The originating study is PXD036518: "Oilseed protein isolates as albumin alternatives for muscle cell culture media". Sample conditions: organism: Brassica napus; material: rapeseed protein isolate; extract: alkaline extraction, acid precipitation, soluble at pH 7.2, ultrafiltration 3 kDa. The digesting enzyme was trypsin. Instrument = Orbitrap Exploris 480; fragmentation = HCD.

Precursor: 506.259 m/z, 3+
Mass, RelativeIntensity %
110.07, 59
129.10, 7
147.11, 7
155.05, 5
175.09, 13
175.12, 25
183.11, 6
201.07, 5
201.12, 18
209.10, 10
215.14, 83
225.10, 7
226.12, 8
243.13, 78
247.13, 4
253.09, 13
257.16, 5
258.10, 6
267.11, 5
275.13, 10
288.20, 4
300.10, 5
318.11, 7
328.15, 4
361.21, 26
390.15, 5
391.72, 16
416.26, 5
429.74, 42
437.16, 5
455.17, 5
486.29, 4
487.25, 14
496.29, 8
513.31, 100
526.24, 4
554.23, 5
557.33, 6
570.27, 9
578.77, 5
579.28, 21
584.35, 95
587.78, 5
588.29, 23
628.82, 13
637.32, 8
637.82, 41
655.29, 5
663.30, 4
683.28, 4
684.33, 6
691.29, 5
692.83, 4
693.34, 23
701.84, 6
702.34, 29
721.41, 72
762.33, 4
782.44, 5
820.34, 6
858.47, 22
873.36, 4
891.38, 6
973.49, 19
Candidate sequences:
1. IEVW[Oxidation]DHHAPQLR, 0.90
PTMs: oxidation on W4 | Molecular formula: C68H101N21O19 | Monoisotopic mass: 1515.7583 Da | Bonds covered: 11 of 11 | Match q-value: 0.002
What each peak is: y_1 = 175.12 | y_2 = 288.20 | y_3 = 416.26 | y_4 = 513.31 | y_4++ = 257.16 | y_5 = 584.35 | y_6 = 721.41 | y_6++ = 361.21 | y_7 = 858.47 | y_7++ = 429.74 | y_8 = 973.49 | y_8++ = 487.25 | y_9++ = 588.29 | y_10++ = 637.82 | y_11++ = 702.34 | b_2 = 243.13 | y_4-NH3 = 496.29 | y_9-H2O++ = 579.28 | y_10-H2O++ = 628.82 | y_11-H2O++ = 693.34 | a_2 = 215.14 | internal-HA = 209.10 | internal-DH-CO = 225.10 | internal-PQ = 226.12 | internal-HH-CO = 247.13 | internal-DH = 253.09 | internal-HH = 275.13 | internal-W[Oxidation]D = 318.11 | internal-DHH = 390.15 | internal-W[Oxidation]DH = 455.17 | internal-VW[Oxidation]DH = 554.23 | immonium H = 110.07